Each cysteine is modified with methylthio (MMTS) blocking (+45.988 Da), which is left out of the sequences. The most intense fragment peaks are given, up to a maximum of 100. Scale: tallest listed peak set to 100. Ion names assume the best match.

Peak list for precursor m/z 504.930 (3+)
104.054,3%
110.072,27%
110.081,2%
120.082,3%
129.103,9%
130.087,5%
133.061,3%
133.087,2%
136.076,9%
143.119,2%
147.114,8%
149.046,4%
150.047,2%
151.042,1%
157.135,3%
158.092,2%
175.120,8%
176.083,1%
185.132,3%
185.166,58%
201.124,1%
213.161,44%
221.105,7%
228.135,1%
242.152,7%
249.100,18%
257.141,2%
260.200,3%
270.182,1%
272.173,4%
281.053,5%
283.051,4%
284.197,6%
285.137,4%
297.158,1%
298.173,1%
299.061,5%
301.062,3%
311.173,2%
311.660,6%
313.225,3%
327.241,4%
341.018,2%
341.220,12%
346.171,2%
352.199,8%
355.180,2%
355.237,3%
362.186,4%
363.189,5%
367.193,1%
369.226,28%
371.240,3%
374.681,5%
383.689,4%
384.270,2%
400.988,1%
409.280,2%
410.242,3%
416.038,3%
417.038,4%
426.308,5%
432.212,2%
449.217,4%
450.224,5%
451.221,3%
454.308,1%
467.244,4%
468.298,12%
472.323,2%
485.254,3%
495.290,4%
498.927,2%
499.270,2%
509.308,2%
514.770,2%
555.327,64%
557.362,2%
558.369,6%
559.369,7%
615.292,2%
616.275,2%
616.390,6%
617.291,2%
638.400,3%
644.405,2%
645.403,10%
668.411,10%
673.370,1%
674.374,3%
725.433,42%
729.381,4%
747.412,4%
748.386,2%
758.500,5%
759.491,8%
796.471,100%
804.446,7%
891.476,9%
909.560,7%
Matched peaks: 104.054 imm(M), 110.072 imm(H), 120.082 imm(F), 158.092 y1-NH3, 175.120 y1, 257.141 a2, 285.137 b2, 311.660 b5^2, 346.171 b6-H2O^2, 355.180 b6^2, 374.681 b7-H2O^2, 383.689 b7^2, 467.244 b4-H2O, 472.323 y4, 485.254 b4, 498.927 parent-H2O^3, 514.770 y10^2, 616.390 y6, 804.446 y8, 891.476 y9
Top candidate: HFSIHSGMGSALLR
ID confidence: fairly confident
Not ruled out: nothing close
Chemical formula: C66H105N21O18S
Explained intensity: 14%
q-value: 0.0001
Protein: tRNA-dihydrouridine(20) synthase [NAD(P)+] (SMM1, P53720)
Protein positions: 120-133
Neutral mass: 1511.768 Da
Order taken from the database: H1-F2, S3-I4, G9-S10, A11-L13
Probably mixed in: VLAGISVPPR (2+, m/z 504.81): 213.161 b2, 272.173 y2, 284.197 b3, 341.220 b4, 369.226 y3, 454.308 b5, 468.298 y4, 555.327 y5, 668.411 y6, 725.433 y7, 796.471 y8, 909.560 y9

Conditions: The origin of the sample is Saccharomyces cerevisiae. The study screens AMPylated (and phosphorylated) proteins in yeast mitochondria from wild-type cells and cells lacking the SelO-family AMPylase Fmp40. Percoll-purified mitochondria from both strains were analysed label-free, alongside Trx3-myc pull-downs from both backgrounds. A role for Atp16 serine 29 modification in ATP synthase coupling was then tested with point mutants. Sample conditions: material: mitochondria; method: Orbitrap Exploris 480, DDA positive mode. Proteins were subjected to digestion with trypsin.